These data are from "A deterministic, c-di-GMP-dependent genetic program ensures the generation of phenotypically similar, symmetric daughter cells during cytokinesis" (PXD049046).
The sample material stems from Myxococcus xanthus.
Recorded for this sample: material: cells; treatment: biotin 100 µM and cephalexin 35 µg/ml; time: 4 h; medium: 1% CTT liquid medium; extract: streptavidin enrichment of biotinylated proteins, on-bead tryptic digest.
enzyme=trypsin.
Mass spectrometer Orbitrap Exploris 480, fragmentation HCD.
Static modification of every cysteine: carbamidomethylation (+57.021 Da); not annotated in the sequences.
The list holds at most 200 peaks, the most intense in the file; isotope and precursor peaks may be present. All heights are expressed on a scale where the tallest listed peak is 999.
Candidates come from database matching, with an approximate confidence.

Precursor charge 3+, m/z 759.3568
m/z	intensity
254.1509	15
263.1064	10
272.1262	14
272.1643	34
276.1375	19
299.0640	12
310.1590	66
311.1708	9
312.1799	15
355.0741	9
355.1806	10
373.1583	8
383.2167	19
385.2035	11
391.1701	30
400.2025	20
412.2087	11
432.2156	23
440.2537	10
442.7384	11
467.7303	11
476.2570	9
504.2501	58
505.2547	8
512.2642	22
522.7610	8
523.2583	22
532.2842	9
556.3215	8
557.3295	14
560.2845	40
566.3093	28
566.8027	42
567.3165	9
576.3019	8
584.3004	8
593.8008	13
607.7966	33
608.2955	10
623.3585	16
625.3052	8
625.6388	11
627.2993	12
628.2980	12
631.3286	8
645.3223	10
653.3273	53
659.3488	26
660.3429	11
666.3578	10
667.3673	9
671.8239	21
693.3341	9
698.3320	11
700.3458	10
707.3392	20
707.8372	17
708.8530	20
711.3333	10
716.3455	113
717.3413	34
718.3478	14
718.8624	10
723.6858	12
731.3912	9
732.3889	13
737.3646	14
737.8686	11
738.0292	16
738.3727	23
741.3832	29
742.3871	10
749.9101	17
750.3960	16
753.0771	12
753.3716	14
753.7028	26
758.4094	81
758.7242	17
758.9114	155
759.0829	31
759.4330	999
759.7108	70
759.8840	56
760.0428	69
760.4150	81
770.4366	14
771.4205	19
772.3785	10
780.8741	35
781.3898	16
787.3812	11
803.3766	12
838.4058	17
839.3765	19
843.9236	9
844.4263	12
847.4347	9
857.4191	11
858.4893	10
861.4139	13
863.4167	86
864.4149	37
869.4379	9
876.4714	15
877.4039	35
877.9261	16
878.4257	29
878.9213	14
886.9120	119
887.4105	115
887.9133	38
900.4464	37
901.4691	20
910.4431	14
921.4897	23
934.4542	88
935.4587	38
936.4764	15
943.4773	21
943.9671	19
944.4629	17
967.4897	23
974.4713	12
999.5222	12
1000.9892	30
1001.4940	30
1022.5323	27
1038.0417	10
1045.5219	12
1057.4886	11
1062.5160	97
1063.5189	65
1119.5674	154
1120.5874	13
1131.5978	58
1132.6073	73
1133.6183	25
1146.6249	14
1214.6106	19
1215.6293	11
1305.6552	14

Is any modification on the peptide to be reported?
Yes; oxidation on M1 and biotinylation on K9.

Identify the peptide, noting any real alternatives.
M[Oxidation]KDLPDSGK[Biotin]QAFGFEAHR, very likely

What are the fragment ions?
b2	276.1375
y2	312.1799
b3-H2O	373.1583
y3	383.2167
b3	391.1701
y7(2+)	432.2156
b4-CH4SO	440.2537
y8(2+)	467.7303
a4	476.2570
b4	504.2501
b4 isotope	505.2547
y4	512.2642
y9-H2O(2+)	522.7610
y9-NH3(2+)	523.2583
internal SGK[Biotin]Q	627.2993
b10(2+)	671.8239
y6-H2O	698.3320
y10-NH3(2+)	700.3458
b11(2+)	707.3392
b11(2+) isotope	707.8372
y10(2+)	708.8530
y6	716.3455
y11(2+)	737.3646
y11(2+) isotope	737.8686
prec-CH4SO(3+)	738.0292
prec-H2O(3+)	753.3716
prec-H2O(3+) isotope	753.7028
b12(2+)	780.8741
b7	803.3766
y13(2+)	838.4058
internal PDSGK[Biotin]Q	839.3765
y7	863.4167
y7 isotope	864.4149
y14-H2O(2+)	877.9261
y14-H2O(2+) isotope	878.4257
y14-H2O(2+) 2nd isotope	878.9213
y14(2+)	886.9120
y14(2+) isotope	887.4105
y14(2+) 2nd isotope	887.9133
y8	934.4542
y8 isotope	935.4587
y15(2+)	943.4773
y16(2+)	1000.9892
y16(2+) isotope	1001.4940
y9	1062.5160
y9 isotope	1063.5189

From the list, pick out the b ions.
b2, b3, b4, b7, b10, b11 and b12.

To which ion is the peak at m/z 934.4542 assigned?
m/z 934.4542 is identified as y8, representing the last 8 residues (AFGFEAHR), charge 1+.

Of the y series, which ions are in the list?
y2, y3, y4, y6, y7, y8, y9, y10, y11, y13, y14, y15 and y16.